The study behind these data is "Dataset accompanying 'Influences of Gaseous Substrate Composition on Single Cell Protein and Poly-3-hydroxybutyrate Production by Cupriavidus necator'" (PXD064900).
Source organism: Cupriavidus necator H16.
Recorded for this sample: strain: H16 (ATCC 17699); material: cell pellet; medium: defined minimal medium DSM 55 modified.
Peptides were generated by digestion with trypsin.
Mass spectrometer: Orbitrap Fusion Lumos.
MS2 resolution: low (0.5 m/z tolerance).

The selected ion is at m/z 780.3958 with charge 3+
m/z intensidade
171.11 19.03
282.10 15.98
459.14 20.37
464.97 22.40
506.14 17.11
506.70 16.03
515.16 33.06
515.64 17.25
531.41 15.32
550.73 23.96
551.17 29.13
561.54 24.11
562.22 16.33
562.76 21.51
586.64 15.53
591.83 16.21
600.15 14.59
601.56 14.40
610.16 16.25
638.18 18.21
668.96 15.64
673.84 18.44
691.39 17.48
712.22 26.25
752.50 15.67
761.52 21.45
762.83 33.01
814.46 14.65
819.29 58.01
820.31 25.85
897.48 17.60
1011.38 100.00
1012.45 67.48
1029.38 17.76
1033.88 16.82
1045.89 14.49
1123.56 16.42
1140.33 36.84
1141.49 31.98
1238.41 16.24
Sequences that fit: {"SHDHLSAAPLAVEPTTGETHLR": "strong"}
Modified residues: none | Theoretical neutral mass: 2338.1666 Da | Precursor error: -0.4 ppm | Matched intensity: 54% | Backbone bonds with an ion: 7 of 21 | Protein: Large ribosomal subunit protein bL32 (rpmF, Q0K8L7) | Precursor neutral mass: 2338.166 Da | Residues the ladder does not order: S1-A7, P9-L10, P14-T16, G17-R22
Interpreted peaks: 459.14 [b4-H2O or b9++] | 506.14 [y9++ or b10-H2O++] | 515.16 [b10++] | 531.41 [y15+++] | 551.17 [b11++] | 600.15 [b12++] | 638.18 [y5-NH3] | 712.22 [y6] | 814.46 [b16++] | 819.29 [b8] | 820.31 [b8 iso1] | 1011.38 [y9] | 1012.45 [y9 iso1] | 1029.38 [b10] | 1140.33 [y10] | 1141.49 [y10 iso1]